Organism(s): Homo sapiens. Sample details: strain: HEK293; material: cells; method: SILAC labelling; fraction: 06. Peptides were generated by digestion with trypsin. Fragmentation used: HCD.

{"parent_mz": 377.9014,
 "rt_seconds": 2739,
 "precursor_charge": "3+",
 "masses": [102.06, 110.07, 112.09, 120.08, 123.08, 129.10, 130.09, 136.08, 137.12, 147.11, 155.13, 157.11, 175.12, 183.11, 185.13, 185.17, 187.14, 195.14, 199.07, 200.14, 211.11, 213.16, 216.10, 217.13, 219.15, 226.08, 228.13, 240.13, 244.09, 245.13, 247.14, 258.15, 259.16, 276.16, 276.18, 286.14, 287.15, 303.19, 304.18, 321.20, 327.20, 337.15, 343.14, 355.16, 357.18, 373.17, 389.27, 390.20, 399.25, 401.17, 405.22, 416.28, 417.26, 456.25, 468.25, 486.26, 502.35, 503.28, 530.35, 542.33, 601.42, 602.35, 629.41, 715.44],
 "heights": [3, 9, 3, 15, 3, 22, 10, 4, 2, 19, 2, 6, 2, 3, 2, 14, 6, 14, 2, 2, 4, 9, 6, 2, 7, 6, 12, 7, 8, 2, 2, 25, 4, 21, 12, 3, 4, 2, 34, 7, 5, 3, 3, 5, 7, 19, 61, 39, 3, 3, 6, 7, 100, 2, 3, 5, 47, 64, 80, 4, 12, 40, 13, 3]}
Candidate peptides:
#1 RFILVLNEK (near certain, 99%)
Modifications: none; Calculated monoisotopic mass: 1130.6812 Da; Matched intensity: 85%; Bonds covered: 7 of 8; Protein match: DNA repair protein XRCC4 (XRCC4, Q13426)
Fragment matches: [(147.11, "y1"), (276.16, "y2"), (390.20, "y3"), (503.28, "y4"), (602.35, "y5"), (715.44, "y6"), (304.18, "b2"), (417.26, "b3"), (530.35, "b4"), (629.41, "b5"), (129.10, "y1-H2O"), (130.09, "y1-NH3"), (258.15, "y2-H2O"), (373.17, "y3-NH3"), (486.26, "y4-NH3"), (287.15, "b2-NH3"), (399.25, "b3-H2O"), (276.18, "a2"), (389.27, "a3"), (502.35, "a4"), (601.42, "a5"), (185.17, "int. LV-CO"), (200.14, "int. LN-CO"), (213.16, "int. LV"), (216.10, "int. NE-CO"), (226.08, "int. NE-H2O"), (228.13, "int. LN"), (244.09, "int. NE"), (327.20, "int. VLN"), (357.18, "int. LNE"), (456.25, "int. VLNE"), (102.06, "immonium E"), (112.09, "immonium R-NH3"), (120.08, "immonium F")]